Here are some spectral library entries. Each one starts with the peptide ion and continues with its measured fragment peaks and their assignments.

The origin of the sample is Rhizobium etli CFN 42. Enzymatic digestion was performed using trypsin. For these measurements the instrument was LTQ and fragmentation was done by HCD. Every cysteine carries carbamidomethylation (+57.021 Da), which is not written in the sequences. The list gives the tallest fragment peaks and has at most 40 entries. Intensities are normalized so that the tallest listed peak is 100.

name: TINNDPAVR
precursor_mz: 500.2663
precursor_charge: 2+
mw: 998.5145
masses: [110.072, 129.111, 142.123, 143.119, 169.134, 175.120, 178.258, 178.268, 187.145, 212.068, 215.140, 228.135, 229.094, 272.173, 274.189, 287.217, 329.183, 344.122, 345.226, 376.173, 392.173, 393.202, 411.234, 425.252, 442.279, 443.233, 455.708, 475.211, 491.290, 539.209, 557.307, 648.336, 671.350, 681.336, 712.333, 768.367, 785.393, 796.362, 885.461, 909.448]
heights: [3, 5, 2, 2, 1, 11, 1, 2, 100, 1, 16, 2, 4, 2, 3, 3, 2, 4, 2, 2, 2, 1, 2, 2, 68, 3, 1, 1, 4, 2, 8, 5, 12, 1, 6, 10, 85, 3, 1, 2]
annotation: [null, null, null, null, null, "y1", null, null, "a2", null, "b2", "IN internal", "NN internal", null, "y2", null, "b3", "NND internal", "y3", null, null, "y7++", null, "y4-NH3", "y4", null, null, null, null, null, "y5", null, "y6", null, null, "y7-NH3", "y7", null, null, null]
How sure: 0.99